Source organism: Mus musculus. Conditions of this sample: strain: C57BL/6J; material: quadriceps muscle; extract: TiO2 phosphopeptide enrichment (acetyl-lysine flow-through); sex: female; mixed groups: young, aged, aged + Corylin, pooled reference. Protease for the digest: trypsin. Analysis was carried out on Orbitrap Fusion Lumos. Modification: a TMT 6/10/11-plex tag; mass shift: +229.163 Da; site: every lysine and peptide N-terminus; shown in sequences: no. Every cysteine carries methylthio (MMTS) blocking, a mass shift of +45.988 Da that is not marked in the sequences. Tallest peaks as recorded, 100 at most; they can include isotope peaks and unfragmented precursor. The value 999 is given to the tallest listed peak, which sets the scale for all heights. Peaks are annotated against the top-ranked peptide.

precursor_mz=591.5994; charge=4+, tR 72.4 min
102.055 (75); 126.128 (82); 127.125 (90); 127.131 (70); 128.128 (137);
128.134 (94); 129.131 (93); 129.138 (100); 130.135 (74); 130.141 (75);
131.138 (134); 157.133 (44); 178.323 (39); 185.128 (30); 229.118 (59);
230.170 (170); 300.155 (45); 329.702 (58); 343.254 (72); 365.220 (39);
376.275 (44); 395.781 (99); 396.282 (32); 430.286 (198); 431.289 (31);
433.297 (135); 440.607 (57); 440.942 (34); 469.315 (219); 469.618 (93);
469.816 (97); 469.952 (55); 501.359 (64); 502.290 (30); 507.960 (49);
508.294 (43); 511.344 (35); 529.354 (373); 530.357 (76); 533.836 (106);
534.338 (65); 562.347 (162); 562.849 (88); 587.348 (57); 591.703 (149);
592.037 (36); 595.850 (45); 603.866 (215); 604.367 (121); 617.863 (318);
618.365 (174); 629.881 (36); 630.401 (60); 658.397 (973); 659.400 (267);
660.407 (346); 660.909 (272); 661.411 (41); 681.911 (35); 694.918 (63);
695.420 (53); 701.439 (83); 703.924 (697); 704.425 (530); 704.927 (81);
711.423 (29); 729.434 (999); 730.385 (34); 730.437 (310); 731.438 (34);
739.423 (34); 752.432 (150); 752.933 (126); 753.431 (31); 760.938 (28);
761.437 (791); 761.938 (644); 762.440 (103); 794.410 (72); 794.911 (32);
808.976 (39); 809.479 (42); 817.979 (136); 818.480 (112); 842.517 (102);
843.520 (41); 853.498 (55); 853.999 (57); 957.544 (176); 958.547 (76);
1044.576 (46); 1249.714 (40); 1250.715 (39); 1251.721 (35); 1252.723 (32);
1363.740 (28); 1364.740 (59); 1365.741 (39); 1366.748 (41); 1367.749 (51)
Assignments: 729.434 is b(5); 658.397 is b(4); 761.437 is y(10)++; 703.924 is y(9)-H2O++; 761.938 is y(10)++ isotope; 704.425 is y(9)-H2O++ isotope; 529.354 is b(3); 660.407 is y(8)-H2O++; 730.437 is b(5) isotope; 660.909 is y(8)-H2O++ isotope; 659.400 is b(4) isotope; 469.315 is y(4)++; 603.866 is y(7)-H2O++; 430.286 is b(2); 230.170 is cleaved tag; 562.347 is y(6)++; 752.432 is y(10)-H2O++; 128.128 is tag reporter; 817.979 is y(11)++; 433.297 is y(2); 131.138 is tag reporter; 752.933 is y(10)-H2O++ isotope; 604.367 is y(7)-H2O++ isotope; 818.480 is y(11)++ isotope; 533.836 is y(5)++; 762.440 is y(10)++ 2nd isotope; 842.517 is b(6); 129.138 is tag reporter; 395.781 is y(3)++; 469.816 is y(4)++ isotope; 128.134 is tag reporter; 129.131 is tag reporter; 127.125 is tag reporter; 562.849 is y(6)++ isotope; 701.439 is a(5); 126.128 is tag reporter; 704.927 is y(9)-H2O++ 2nd isotope; 530.357 is b(3) isotope; 102.055 is imm E; 130.141 is tag reporter; 130.135 is tag reporter; 343.254 is b(1); 127.131 is tag reporter; 534.338 is y(5)++ isotope; 501.359 is a(3); 630.401 is a(4); 229.118 is internal VE; 853.999 is y(12)++ isotope; 587.348 is parent-NH3++++; 853.498 is y(12)++; 507.960 is y(10)+++; 300.155 is internal VEA; 157.133 is internal AL-CO; 376.275 is y(1); 508.294 is y(10)+++ isotope; 809.479 is y(11)-H2O++ isotope; 661.411 is y(8)-H2O++ 2nd isotope; 843.520 is b(6) isotope; 808.976 is y(11)-H2O++; 511.344 is b(3)-H2O; 731.438 is b(5) 2nd isotope; 396.282 is y(3)++ isotope; 753.431 is y(10)-H2O++ 2nd isotope; 431.289 is b(2) isotope; 185.128 is internal AL; 711.423 is b(5)-H2O
Sequence: LSVEALN(-17.03)SLTGEFKGK, probability 70%
Measured neutral mass: 2362.368 Da